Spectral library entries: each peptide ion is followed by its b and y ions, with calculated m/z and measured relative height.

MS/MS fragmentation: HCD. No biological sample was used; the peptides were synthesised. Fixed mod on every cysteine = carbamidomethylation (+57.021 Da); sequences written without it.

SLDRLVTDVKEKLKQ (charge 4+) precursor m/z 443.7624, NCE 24
999.547; 1 b9+,
900.479; 4 b8+,
872.556; 1 y7+,
773.488; 8 y6+,
684.404; 22 b6+,
650.895; 3 y11++,
645.393; 20 y5+,
594.353; 33 y10++,
585.336; 93 b5+,
562.337; 178 y14+++,
544.819; 354 y9++,
542.658; 21 b14+++,
524.642; 1000 y13+++,
516.350; 10 y4+,
494.295; 52 y8++,
486.300; 32 y12+++,
472.251; 21 b4+,
450.743; 9 b8++,
436.782; 251 y7++,
434.266; 1 y11+++,
396.571; 8 y10+++,
393.229; 8 b7++,
388.255; 6 y3+,
387.248; 18 y6++,
363.549; 30 y9+++,
342.706; 24 b6++,
329.866; 2 y8+++,
323.200; 3 y5++,
316.150; 6 b3+,
293.171; 26 b5++,
291.524; 3 y7+++,
275.171; 10 y2+,
258.679; 1 y4++,
236.629; 9 b4++,
201.123; 91 b2+,
147.076; 47 y1+

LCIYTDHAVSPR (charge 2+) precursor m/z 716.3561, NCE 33
1318.621; 23 y11+,
1158.590; 319 y10+,
1073.508; 32 b9+,
1045.506; 582 y9+,
974.440; 40 b8+,
903.403; 34 b7+,
882.443; 422 y8+,
781.395; 218 y7+,
766.344; 12 b6+,
666.368; 517 y6+,
659.814; 164 y11++,
651.317; 61 b5+,
629.300; 5 b11++,
579.799; 142 y10++,
550.269; 17 b4+,
529.309; 218 y5+,
523.257; 171 y9++,
458.272; 126 y4+,
441.725; 44 y8++,
391.201; 24 y7++,
387.206; 195 b3+,
359.204; 271 y3+,
333.688; 40 y6++,
274.122; 1000 b2+,
272.172; 123 y2+,
175.119; 70 y1+

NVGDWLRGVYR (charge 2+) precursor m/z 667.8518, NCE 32
1220.653; 31 y10+,
1160.585; 149 b10+,
1121.585; 70 y9+,
997.521; 56 b9+,
841.432; 302 b7+,
610.830; 31 y10++,
561.296; 48 y9++,
494.272; 151 y4+,
475.272; 1000 y7++,
386.167; 41 b4+,
338.182; 31 y2+,
214.119; 158 b2+,
175.119; 546 y1+,
136.074; 58 immonium Y

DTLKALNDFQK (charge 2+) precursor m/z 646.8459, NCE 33
1146.579; 42 b10+,
1076.610; 71 y9+,
1018.520; 76 b9+,
963.526; 395 y8+,
871.452; 315 b8+,
835.431; 1000 y7+,
764.394; 390 y6+,
756.425; 59 b7+,
651.310; 288 y5+,
642.382; 141 b6+,
589.332; 148 y10++,
573.793; 9 b10++,
538.809; 193 y9++,
537.267; 134 y4+,
529.298; 291 b5+,
509.764; 14 b9++,
482.267; 406 y8++,
458.261; 88 b4+,
436.230; 52 b8++,
422.240; 365 y3+,
378.716; 9 b7++,
330.166; 66 b3+,
275.171; 236 y2+,
217.082; 411 b2+,
147.113; 410 y1+